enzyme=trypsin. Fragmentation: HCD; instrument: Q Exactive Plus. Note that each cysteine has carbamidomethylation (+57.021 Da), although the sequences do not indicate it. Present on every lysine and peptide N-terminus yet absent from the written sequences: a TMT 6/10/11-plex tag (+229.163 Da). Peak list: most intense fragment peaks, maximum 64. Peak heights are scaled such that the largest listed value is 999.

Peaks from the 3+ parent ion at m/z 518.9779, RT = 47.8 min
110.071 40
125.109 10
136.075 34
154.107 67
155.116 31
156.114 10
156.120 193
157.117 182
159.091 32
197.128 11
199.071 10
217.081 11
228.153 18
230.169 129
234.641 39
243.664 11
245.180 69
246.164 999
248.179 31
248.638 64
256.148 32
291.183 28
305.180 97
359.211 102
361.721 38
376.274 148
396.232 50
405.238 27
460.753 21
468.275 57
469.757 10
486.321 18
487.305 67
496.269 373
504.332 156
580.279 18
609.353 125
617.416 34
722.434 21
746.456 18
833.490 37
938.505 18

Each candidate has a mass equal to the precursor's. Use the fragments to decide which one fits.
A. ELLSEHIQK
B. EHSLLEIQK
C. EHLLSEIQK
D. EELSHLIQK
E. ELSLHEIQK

C fits best.

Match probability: 99%
Identified fragments: {"b2": 496.269, "y2": 504.332, "y1": 376.274, "whole tag": 230.169, "b3": 609.353, "b1": 359.211, "b3++": 305.180, "y2-NH3": 487.305, "b2++": 248.638, "a2": 468.275, "b5-H2O++": 396.232, "immonium H": 110.071, "b4++": 361.721, "y5": 833.490, "y3": 617.416, "b5++": 405.238, "b4": 722.434, "b6-H2O++": 460.753, "b6": 938.505, "y2-H2O": 486.321, "y4": 746.456, "int SE": 217.081, "int SE-H2O": 199.071, "b6++": 469.757}